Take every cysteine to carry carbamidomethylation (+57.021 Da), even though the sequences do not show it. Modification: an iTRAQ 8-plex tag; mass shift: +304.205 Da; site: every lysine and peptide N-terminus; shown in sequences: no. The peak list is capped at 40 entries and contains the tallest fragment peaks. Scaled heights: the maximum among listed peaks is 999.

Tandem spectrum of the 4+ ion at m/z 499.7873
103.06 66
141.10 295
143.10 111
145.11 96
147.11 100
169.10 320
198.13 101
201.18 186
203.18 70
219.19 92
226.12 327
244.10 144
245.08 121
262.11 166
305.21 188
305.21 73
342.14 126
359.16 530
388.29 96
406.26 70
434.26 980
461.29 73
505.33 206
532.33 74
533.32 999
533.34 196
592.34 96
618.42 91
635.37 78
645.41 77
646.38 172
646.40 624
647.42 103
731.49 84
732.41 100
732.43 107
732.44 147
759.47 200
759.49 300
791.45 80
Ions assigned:
y2 +QD: 262.11
y3 +P: 359.16
y4 +K: 791.45
y10^2: 732.41
b1 +E: 434.26
b2 +V: 533.32
b3 +L: 646.40
b4 +L: 759.49
y2-H2O: 244.10
y2-NH3: 245.08
a1: 406.26
a2: 505.33
a3: 618.42
int. PAMK: 732.44
whole tag: 305.21
Ranking:
1. EVLLFPAMKPQD (prob. 99%)
Modifications: only the fixed ones; Theoretical neutral mass: 1995.1324 Da; Precursor error: -6.2 ppm; Backbone bonds with an ion: 7 of 11; Neutral mass: 1995.120 Da

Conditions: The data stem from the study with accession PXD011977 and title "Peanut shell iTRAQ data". The origin of the sample is Arachis hypogaea. Experimental condition: run type: fraction series; material: shell; extract: high-pH reversed-phase peptide fraction; itraq channels: mixed treatment conditions. The enzyme used for digestion was trypsin. Data acquired on TripleTOF 5600.